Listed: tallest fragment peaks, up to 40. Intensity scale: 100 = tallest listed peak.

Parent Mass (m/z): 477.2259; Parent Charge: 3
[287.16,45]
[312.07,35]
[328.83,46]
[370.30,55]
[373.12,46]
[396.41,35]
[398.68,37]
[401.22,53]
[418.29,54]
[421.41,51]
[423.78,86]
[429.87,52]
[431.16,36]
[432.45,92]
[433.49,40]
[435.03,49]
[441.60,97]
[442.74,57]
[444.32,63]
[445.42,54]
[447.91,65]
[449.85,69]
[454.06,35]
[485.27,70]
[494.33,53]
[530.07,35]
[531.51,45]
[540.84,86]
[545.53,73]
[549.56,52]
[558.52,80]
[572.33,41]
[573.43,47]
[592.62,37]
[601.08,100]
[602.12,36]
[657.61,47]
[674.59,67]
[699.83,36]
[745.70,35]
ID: FT[Phospho]NEALELREK
Confidence: 0.98
Other contenders: none
Modifications: phosphorylation on T2 | Calculated monoisotopic mass: 1428.6650 Da | Error: -6.4 ppm | Share of listed intensity explained: 17% | Bond coverage: 5 of 10 | Observed mass: 1428.656 Da | Order not fixed by the main ion series: F1-N3, A5-L6, R9-K11
Assignments: 429.87 [y(7)++], 432.45 [y(3)+], 494.33 [y(8)++], 545.53 [y(4)+], 572.33 [b(4)+], 674.59 [y(5)+]

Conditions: The sample material stems from Oryza sativa. Recorded for this sample: strain: Zhonghua 11 (japonica); material: seedlings; extract: anti-FLAG immunoprecipitation, in-gel trypsin digest. These spectra were measured on LTQ Orbitrap Velos. Fragments were measured at unit resolution, so match them within 0.5 m/z.